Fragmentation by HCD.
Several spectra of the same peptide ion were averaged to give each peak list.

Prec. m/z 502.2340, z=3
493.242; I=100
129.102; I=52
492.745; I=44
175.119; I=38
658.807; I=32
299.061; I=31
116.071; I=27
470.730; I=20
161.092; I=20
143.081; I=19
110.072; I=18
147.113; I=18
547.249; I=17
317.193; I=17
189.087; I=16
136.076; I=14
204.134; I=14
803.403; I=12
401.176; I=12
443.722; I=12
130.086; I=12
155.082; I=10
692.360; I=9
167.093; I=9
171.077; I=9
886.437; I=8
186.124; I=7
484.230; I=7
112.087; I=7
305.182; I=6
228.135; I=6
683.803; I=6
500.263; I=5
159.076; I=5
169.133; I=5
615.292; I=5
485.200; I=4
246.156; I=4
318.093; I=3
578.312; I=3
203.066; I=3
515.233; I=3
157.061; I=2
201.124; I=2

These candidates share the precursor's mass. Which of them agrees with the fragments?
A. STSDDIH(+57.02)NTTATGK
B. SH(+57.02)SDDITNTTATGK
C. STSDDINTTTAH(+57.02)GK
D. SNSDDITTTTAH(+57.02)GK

A = STSDDIH(+57.02)NTTATGK. The b and y ion matches total 11 for A, 5 for B, 8 for C and 2 for D.

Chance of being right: 99%
Peak labels:
147.113	y1
204.134	y2
305.182	y3
578.312	y6
692.360	y7
886.437	y8
443.722	y8^2+
500.263	y9^2+
615.292	y11^2+
658.807	y12^2+
189.087	b2
129.102	y1-H2O
130.086	y1-NH3
186.124	y2-H2O
171.077	b2-H2O
161.092	a2
318.093	internal SDD
110.072	immonium H